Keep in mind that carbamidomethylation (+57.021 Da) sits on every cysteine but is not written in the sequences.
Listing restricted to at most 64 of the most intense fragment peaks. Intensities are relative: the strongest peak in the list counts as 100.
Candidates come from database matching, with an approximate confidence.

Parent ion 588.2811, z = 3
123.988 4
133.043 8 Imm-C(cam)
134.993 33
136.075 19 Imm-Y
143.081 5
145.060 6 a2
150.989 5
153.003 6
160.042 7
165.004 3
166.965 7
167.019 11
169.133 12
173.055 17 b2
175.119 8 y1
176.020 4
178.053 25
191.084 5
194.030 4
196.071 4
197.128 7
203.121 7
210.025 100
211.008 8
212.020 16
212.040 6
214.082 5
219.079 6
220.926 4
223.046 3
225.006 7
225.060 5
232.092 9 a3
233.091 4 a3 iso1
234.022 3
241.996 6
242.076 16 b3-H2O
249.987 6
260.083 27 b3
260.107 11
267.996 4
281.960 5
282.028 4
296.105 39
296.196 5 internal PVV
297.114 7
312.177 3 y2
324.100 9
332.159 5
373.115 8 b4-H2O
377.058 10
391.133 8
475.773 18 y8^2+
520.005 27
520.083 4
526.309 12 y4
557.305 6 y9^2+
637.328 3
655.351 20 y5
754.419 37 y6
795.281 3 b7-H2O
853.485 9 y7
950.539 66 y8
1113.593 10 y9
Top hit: DGSMVCYPVVETIHR (0.99)
PTMs: only the fixed ones
Elemental formula: C75H119N21O24S2
Calculated mass: 1761.8178 Da
Error: +2.1 ppm
Cleavages seen: 10 of 14
Residues whose order the peaks leave open: D1-G2, M4-C6, T12-I13

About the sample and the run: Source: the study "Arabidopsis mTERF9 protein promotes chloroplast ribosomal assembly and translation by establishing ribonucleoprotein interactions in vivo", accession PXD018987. Sample species: Arabidopsis thaliana. Instrument of acquisition: Q Exactive.